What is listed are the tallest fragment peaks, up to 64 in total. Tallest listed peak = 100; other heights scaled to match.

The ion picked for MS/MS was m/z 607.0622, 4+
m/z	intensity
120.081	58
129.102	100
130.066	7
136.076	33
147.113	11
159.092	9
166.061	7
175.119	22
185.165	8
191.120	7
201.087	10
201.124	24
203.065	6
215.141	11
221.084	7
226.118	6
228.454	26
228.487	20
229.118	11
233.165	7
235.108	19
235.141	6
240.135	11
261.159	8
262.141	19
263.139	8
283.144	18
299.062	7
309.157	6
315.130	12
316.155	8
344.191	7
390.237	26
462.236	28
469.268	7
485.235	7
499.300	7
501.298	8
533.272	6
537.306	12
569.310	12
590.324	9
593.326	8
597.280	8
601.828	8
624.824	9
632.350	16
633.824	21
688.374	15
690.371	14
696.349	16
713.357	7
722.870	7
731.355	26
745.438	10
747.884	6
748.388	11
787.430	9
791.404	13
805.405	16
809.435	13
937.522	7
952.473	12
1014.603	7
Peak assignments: 120.08 [F immonium], 175.12 [y1], 240.14 [b2-H2O], 469.27 [y7(2+)], 485.24 [b5-H2O], 537.31 [y9-CH4SO(2+)], 569.31 [y9(2+)], 597.28 [y4], 601.83 [y10-CH4SO(2+)], 624.82 [y10-H2O(2+)], 632.35 [y5-CH4SO], 633.82 [y10(2+)], 690.37 [y11(2+)], 696.35 [y5], 731.36 [b7], 745.44 [y6-CH4SO], 747.88 [y12(2+)], 748.39 [y12(2+) isotope], 791.40 [y13(2+)], 809.44 [y6], 937.52 [y7]
Ranking: {"EKGSTLDLSDLEAEKLVM[Oxidation]FQR": "99%"}
Modified residues: oxidation on M18 | Formula: C104H173N27O37S | Theoretical neutral mass: 2424.2206 Da | Source protein: Stearoyl-CoA desaturase (SCD, O00767) | Organism: Homo sapiens | Residues the ladder does not order: E1-D7, A13-E14, M18-Q20

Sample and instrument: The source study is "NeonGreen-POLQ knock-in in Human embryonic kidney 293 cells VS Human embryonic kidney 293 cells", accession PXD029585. Sample organism: Homo sapiens. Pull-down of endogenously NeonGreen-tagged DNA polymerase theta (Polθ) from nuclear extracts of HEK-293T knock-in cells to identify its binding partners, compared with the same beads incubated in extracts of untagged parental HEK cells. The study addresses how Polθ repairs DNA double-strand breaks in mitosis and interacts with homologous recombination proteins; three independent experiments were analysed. The sample: strain: HEK-293T; material: nuclear extract; extract: mNeonGreen-Trap immunoprecipitation. The proteins underwent trypsin digestion. Instrument and fragmentation method: Orbitrap Exploris 480, HCD.